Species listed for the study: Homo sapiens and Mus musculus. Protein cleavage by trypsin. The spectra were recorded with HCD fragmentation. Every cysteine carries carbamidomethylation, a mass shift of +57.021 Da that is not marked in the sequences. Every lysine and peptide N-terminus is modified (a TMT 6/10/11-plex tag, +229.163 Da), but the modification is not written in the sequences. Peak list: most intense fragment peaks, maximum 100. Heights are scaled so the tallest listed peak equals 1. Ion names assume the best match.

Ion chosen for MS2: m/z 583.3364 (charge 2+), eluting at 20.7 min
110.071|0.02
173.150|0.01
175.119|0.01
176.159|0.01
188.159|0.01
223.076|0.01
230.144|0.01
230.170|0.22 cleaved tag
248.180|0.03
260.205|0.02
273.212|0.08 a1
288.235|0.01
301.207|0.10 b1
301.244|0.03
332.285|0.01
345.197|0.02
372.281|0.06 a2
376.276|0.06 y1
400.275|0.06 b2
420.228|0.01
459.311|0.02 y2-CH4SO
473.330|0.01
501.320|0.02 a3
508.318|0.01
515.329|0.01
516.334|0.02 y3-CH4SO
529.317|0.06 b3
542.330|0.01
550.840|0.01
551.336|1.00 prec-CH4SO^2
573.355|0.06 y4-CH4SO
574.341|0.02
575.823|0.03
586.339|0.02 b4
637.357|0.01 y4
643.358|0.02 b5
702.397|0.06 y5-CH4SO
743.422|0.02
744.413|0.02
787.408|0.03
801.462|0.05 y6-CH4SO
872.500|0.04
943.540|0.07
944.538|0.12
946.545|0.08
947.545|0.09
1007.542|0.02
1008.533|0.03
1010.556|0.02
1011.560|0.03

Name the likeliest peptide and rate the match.
AVEGGM(+15.99)K (99%)